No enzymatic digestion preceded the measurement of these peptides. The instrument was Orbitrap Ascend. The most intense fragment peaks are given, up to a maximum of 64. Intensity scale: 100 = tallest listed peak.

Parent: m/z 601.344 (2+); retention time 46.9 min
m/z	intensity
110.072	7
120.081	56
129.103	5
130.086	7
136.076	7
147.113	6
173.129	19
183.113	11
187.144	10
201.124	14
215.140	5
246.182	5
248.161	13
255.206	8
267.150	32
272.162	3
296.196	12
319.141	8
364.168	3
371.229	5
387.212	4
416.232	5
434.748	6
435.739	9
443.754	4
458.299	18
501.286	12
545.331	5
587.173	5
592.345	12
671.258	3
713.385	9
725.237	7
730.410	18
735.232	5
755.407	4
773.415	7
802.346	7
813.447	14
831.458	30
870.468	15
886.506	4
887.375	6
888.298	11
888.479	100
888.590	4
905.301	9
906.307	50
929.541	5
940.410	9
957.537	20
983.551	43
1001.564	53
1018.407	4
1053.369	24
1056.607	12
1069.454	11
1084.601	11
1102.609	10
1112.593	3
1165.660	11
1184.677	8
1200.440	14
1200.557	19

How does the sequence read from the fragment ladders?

The neutral mass is 1200.673 Da for the 2+ precursor at m/z 601.344.

y ions, from the C-terminus, starting at water plus a proton (19.018):
y1 147.113: +128.095 = K
y2 248.161: +101.048 = T
y4 458.299: +210.138 = a gap that could be L/I + P
y5 545.331: +87.032 = S
y7 730.410: +185.079 = a gap that could be A + N, or G + Q
y8 831.458: +101.048 = T
y9 888.479: +57.021 = G
y10 1001.564: +113.085 = L/I
y11 1102.609: +101.045 = T
Difference between MH+ and the last y ion: 99.07 = V

b series, read from the N-terminus, beginning at a proton (1.007):
b2 201.124: +200.117 = a gap that could be L/I + S, or T + V
b4 371.229: +170.105 = a gap that could be A + V, or G + L/I

These singly charged ions give only part of the sequence: VTLGT(185.079 Da)S(210.138 Da)TK. L is written for L/I.

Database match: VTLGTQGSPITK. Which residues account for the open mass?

Gap 185.079 -> QG (185.080)
Gap 210.138 -> PI (210.137)
Its calculated mass is 1200.671 Da, and the precursor gives 1200.673.

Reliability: almost certain, 99%
Ion assignments:
| m/z | ion |
|---|---|
| 888.479 | y9 |
| 1001.564 | y10 |
| 983.551 | y10-H2O |
| 831.458 | y8 |
| 173.129 | a2 |
| 458.299 | y4 |
| 730.410 | y7 |
| 870.468 | y9-H2O |
| 813.447 | y8-H2O |
| 201.124 | b2 |
| 248.161 | y2 |
| 592.345 | precursor-H2O(2+) |
| 501.286 | y10(2+) |
| 296.196 | b3-H2O |
| 1084.601 | y11-H2O |
| 183.113 | b2-H2O |
| 187.144 | int(TL-CO) |
| 1102.609 | y11 |
| 435.739 | y9-H2O(2+) |
| 713.385 | y7-NH3 |
| 130.086 | y1-NH3 |
| 147.113 | y1 |
| 545.331 | y5 |
| 129.103 | y1-H2O |
| 416.232 | y8(2+) |
| 371.229 | b4 |
| 215.140 | int(TL) |
| 272.162 | int(TLG) |